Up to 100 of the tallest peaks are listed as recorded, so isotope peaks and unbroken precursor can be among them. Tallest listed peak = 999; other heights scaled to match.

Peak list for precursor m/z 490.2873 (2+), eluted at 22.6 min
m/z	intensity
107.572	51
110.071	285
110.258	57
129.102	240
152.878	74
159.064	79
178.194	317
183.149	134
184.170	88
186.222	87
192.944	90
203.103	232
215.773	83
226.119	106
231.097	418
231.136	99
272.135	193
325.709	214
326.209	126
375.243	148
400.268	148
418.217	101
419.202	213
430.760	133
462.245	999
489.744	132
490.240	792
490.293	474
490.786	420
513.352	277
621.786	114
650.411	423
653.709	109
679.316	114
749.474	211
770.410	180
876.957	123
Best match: TEVHIRPK, 0.98
Modified residues: none | Theoretical neutral mass: 978.5611 Da | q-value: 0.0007 | Protein match: Cytosol aminopeptidase (LAP3, P28838) | Measured neutral mass: 978.560 Da | Residues the ladder does not order: T1-E2, R6-K8
Peak annotations: 110.071 imm(H) | 129.102 y1-H2O | 203.103 a2 | 231.097 b2 | 325.709 y5^2 | 326.209 y5^2 M+1 | 375.243 y6^2 | 400.268 y3 | 430.760 y7-H2O^2 | 513.352 y4 | 650.411 y5 | 749.474 y6

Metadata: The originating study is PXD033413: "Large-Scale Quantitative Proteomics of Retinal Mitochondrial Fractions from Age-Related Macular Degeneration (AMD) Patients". The origin of the sample is Homo sapiens. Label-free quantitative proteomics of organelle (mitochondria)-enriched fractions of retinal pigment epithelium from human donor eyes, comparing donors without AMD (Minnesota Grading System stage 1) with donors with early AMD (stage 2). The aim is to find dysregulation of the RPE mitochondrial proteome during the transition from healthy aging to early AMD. Recorded for this sample: material: retinal pigment epithelium, organelle-enriched fraction; clinical group: no AMD (Minnesota Grading System stage 1). The proteins had been digested by trypsin. Recorded on Orbitrap Fusion Lumos.